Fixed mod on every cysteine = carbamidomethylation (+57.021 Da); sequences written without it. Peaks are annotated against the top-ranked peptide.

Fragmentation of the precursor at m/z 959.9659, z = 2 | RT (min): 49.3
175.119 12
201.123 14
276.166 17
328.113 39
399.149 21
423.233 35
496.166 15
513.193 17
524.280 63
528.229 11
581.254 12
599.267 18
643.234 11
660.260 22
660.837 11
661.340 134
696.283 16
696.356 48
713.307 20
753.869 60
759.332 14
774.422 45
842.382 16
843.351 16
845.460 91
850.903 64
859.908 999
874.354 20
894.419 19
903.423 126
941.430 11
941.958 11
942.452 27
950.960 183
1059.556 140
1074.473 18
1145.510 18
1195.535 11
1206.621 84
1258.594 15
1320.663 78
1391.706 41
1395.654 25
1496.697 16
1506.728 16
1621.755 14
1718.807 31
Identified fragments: 175.12 [y1+ +R], 276.17 [y2+ +T], 423.23 [y3+ +F], 524.28 [y4+ +T], 661.34 [y5+ +H], 774.42 [y6+ +I], 845.46 [y7+ +A], 1059.56 [y9+ +VD], 1206.62 [y10+ +F], 1320.66 [y11+ +N], 660.84 [y11++], 1391.71 [y12+ +A], 696.36 [y12++], 1506.73 [y13+ +D], 753.87 [y13++], 1621.76 [y14+ +D], 1718.81 [y15+ +P], 859.91 [y15++], 903.42 [y16++ +S], 201.12 [b2+ +LS], 528.23 [b5+ +PDD], 599.27 [b6+ +A], 713.31 [b7+ +N], 1074.47 [b10+ +FVD], 1145.51 [b11+ +A], 1258.59 [b12+ +I], 1395.65 [b13+ +H], 1496.70 [b14+ +T], 850.90 [y15-H2O++], 894.42 [y16-H2O++], 581.25 [b6-H2O+], 696.28 [b7-NH3+], 843.35 [b8-NH3+], 941.43 [b9-H2O+], 950.96 [p-H2O++], 328.11 [int PDD], 399.15 [int PDDA], 513.19 [int PDDAN], 660.26 [int PDDANF]
Candidates:
#1 LSPDDANFVDAIHTFTR (confidence 0.99)
Modified residues: none
Mass error: -2.5 ppm
Share of listed intensity explained: 95%
Backbone bonds with an ion: 15 of 16
Measured neutral mass: 1917.917 Da

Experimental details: The peptide ions were fragmented by HCD. Origin: chemical peptide synthesis.